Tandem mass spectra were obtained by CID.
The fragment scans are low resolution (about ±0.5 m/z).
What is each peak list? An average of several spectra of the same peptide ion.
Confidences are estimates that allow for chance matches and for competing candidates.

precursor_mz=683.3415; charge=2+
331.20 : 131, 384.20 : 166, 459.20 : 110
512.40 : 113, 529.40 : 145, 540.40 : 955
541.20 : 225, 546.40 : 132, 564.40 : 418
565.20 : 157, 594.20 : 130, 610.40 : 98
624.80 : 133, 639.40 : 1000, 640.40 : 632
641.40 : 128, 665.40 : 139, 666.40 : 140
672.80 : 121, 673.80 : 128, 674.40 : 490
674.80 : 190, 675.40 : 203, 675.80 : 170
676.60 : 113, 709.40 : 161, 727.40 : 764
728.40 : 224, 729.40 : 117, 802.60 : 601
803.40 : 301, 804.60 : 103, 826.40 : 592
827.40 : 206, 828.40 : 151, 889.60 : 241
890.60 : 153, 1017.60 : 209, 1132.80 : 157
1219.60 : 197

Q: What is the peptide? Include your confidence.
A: {"RQVGVVYSQDSQ": "almost certain, 99%"}

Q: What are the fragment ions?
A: y5 564.40, y6 727.40, y7 826.40, b3 384.20, b5 540.40, b6 639.40, b7 802.60, b8 889.60, b9 1017.60, b10 1132.80, b11 1219.60, b11 2+ 610.40, y3-H2O 331.20, y4-H2O 459.20, y6-H2O 709.40, a5 512.40, precursor-H2O 2+ 674.40, y6 isotope 728.40, b7 isotope 803.40, y7 isotope 827.40, b8 isotope 890.60

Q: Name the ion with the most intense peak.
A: Assignment for m/z 639.40: b6, i.e. the first 6 residues (RQVGVV), charge 1+.

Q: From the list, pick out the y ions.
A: y5, y6 and y7.